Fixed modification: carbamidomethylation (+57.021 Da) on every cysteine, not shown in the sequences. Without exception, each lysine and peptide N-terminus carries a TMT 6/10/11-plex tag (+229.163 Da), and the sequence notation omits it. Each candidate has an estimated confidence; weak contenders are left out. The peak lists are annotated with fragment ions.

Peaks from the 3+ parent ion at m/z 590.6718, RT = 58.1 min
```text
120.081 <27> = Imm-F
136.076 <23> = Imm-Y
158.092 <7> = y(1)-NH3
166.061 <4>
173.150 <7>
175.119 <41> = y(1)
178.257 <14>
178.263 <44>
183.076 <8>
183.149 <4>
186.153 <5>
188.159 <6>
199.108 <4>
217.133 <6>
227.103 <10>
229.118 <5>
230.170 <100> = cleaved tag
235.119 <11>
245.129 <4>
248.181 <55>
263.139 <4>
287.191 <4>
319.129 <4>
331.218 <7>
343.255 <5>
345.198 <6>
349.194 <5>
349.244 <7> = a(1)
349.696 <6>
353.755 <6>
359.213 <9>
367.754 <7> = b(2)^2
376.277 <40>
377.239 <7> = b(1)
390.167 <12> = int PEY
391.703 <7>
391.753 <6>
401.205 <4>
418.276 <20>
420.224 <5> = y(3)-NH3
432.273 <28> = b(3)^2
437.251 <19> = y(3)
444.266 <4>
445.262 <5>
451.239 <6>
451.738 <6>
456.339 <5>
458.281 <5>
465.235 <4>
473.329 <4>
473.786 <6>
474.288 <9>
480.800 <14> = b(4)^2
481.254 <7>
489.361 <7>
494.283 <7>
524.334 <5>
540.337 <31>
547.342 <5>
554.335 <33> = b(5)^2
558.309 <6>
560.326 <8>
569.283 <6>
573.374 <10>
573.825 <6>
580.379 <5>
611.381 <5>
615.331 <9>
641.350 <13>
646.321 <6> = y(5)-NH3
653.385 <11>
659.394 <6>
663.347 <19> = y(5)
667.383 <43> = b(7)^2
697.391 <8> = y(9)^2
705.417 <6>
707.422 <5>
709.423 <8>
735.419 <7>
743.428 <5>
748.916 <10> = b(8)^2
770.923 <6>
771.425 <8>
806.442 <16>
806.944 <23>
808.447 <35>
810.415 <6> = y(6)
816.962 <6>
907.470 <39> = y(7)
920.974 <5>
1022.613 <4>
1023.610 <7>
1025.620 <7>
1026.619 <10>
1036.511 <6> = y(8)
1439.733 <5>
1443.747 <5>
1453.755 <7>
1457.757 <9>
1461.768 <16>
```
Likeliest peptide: FKEPFPEYVR (very high)
Mass error: +1.0 ppm | Bonds covered: 8 of 9 | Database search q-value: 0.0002 | Residues whose order the peaks leave open: P6-E7

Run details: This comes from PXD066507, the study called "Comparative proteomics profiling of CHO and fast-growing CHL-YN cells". Organism: Cricetulus griseus. Recorded for this sample: tmt channels: CHO-K1-IgG cells, CHL-YN-IgG cells, lung tissue (triplicates); fraction: 12. Peptides were generated by digestion with trypsin. Data were collected with HCD fragmentation on Orbitrap Fusion Lumos.